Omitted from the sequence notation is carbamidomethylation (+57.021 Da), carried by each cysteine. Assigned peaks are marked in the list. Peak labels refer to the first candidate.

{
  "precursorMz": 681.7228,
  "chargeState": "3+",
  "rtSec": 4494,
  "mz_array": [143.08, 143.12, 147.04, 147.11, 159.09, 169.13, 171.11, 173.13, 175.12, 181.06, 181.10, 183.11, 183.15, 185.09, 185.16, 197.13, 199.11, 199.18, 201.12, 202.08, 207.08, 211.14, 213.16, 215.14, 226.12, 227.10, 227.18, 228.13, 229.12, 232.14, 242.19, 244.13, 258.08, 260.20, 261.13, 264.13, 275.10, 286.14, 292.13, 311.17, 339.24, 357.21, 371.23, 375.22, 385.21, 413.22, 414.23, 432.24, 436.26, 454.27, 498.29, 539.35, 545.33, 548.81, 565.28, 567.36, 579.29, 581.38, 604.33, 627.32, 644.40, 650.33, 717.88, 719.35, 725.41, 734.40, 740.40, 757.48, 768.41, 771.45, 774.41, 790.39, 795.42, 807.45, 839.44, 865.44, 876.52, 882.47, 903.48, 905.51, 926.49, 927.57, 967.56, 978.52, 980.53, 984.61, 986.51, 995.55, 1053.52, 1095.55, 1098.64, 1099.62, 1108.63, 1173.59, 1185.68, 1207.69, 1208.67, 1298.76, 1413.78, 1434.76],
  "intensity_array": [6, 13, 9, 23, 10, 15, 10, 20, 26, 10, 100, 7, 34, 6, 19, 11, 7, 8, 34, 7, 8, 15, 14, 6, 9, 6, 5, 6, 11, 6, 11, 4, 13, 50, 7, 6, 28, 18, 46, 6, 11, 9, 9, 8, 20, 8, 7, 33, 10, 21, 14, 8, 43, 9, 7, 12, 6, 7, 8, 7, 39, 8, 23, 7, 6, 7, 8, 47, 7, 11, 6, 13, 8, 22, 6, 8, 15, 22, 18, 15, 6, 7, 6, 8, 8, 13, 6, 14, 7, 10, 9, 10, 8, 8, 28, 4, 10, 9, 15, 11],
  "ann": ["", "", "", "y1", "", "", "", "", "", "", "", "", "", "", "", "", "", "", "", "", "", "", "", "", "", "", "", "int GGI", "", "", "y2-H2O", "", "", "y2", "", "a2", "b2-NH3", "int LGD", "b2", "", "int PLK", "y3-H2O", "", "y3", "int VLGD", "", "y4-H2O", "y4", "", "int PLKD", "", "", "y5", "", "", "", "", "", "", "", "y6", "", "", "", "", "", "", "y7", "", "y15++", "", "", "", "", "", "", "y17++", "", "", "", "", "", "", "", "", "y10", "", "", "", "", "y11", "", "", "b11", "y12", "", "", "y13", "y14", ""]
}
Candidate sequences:
1) YQPLKDISNGGIIVLGDIK, 99%
Modifications: none | Formula: C93H155N23O28 | Precursor error: +2.6 ppm | Backbone bonds with an ion: 15 of 18 | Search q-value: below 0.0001 | Neutral mass: 2042.147 Da | Order taken from the database: Y1-Q2, P3-L4

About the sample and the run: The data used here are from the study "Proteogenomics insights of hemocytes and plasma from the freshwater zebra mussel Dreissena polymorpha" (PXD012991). Organism(s): Dreissena polymorpha. The digestion used trypsin. Data were collected on Q Exactive.